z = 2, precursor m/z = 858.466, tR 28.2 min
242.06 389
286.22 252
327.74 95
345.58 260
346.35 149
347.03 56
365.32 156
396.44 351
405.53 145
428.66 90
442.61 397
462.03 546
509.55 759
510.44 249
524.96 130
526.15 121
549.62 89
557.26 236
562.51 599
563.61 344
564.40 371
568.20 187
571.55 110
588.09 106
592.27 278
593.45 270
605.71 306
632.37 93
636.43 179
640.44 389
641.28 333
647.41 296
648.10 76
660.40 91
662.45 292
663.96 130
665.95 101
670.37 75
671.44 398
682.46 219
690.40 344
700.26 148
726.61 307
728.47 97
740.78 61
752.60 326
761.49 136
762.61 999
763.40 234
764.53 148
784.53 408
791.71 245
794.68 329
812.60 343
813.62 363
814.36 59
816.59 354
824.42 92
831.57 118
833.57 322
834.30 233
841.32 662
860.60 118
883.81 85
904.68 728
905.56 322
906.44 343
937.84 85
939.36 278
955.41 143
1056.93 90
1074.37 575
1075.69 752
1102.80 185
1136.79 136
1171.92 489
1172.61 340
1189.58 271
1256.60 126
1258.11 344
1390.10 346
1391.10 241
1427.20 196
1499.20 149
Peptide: NVITVDGIAATVTDAGAK [99%]
Monoisotopic mass: 1714.9101 Da
Share of listed intensity explained: 22%
Bonds covered: 5 of 17
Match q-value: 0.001
Protein match: Htaa domain-containing protein (SLIV_26370, A0ABM5R7F8)
Organism: Streptomyces lividans
Observed mass: 1714.917 Da
Order not shown by the fragments: N1-I8, T11-V12, T13-D14, A15-K18
Identified fragments:
m/z 762.61: y8
m/z 509.55: y11++ or b5-H2O
m/z 904.68: y10
m/z 562.51: y6
m/z 812.60: b8
m/z 794.68: b8-H2O
m/z 833.57: y9
m/z 905.56: y10 isotope
m/z 682.46: b7-NH3
m/z 346.35: y4
m/z 1136.79: b12-H2O
m/z 883.81: b9

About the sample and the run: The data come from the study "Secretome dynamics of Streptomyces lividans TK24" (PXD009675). This sample is of Streptomyces lividans TK24 origin. Conditions of this sample: strain: TK24; material: culture supernatant (secretome); medium: minimal medium; time: late-log exponential phase; method: in-solution digestion. Enzyme: trypsin. The peptide ions were fragmented by CID. MS2 resolution: low (0.5 m/z tolerance).